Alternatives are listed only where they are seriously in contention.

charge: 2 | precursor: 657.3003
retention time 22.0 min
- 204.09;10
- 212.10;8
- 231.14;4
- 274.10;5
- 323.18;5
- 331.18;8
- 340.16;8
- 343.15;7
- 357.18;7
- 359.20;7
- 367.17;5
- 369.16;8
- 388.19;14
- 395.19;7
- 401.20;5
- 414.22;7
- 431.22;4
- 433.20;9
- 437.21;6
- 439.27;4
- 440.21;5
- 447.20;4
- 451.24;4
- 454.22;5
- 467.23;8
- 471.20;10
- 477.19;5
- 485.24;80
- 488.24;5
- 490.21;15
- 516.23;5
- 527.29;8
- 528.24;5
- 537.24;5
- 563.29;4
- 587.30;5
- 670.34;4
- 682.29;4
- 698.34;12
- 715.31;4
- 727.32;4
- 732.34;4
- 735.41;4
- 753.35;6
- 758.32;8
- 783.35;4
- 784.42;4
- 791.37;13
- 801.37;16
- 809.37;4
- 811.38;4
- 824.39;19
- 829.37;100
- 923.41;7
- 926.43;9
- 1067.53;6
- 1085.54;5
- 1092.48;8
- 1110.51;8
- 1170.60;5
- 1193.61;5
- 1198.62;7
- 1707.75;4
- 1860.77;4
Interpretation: MPGGFPGGGAPPSGGA
Confidence: high, 90%
Mass error: -0.7 ppm; Backbone bonds with an ion: 5 of 15; Protein match: Heat shock cognate 71 kDa protein (HSPA8, P11142); Position in protein: 621-636; Residues the ladder does not order: M1-F5, P6-G9, P12-S13, G14-A16
Fragment matches:
- 204.09;10 [y3]
- 212.10;8 [unknown]
- 231.14;4 [unknown]
- 274.10;5 [unknown]
- 323.18;5 [unknown]
- 331.18;8 [unknown]
- 340.16;8 [int. PGGGA]
- 343.15;7 [unknown]
- 357.18;7 [unknown]
- 359.20;7 [unknown]
- 367.17;5 [unknown]
- 369.16;8 [unknown]
- 388.19;14 [y5]
- 395.19;7 [unknown]
- 401.20;5 [unknown]
- 414.22;7 [unknown]
- 431.22;4 [unknown]
- 433.20;9 [unknown]
- 437.21;6 [int. PGGGAP]
- 439.27;4 [unknown]
- 440.21;5 [unknown]
- 447.20;4 [unknown]
- 451.24;4 [unknown]
- 454.22;5 [unknown]
- 467.23;8 [y6-H2O]
- 471.20;10 [unknown]
- 477.19;5 [unknown]
- 485.24;80 [y6]
- 488.24;5 [unknown]
- 490.21;15 [b5]
- 516.23;5 [unknown]
- 527.29;8 [unknown]
- 528.24;5 [unknown]
- 537.24;5 [unknown]
- 563.29;4 [unknown]
- 587.30;5 [unknown]
- 670.34;4 [unknown]
- 682.29;4 [unknown]
- 698.34;12 [unknown]
- 715.31;4 [unknown]
- 727.32;4 [unknown]
- 732.34;4 [unknown]
- 735.41;4 [unknown]
- 753.35;6 [unknown]
- 758.32;8 [b9]
- 783.35;4 [unknown]
- 784.42;4 [unknown]
- 791.37;13 [unknown]
- 801.37;16 [a10]
- 809.37;4 [unknown]
- 811.38;4 [unknown]
- 824.39;19 [y11]
- 829.37;100 [b10]
- 923.41;7 [unknown]
- 926.43;9 [b11]
- 1067.53;6 [unknown]
- 1085.54;5 [unknown]
- 1092.48;8 [b13-H2O]
- 1110.51;8 [b13]
- 1170.60;5 [unknown]
- 1193.61;5 [unknown]
- 1198.62;7 [unknown]
- 1707.75;4 [unknown]
- 1860.77;4 [unknown]

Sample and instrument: Species: Homo sapiens. Conditions of this sample: run type: fraction series; strain: IHW09043; material: HLA-homozygous B lymphoblastoid cells; medium: RPMI with 15% fetal bovine serum and sodium pyruvate; extract: HLA-DQ-bound peptides (SPVL3 antibody affinity eluate); fraction: RP-HPLC fraction 19. There was no protease digestion in this experiment. Recorded on TripleTOF 5600.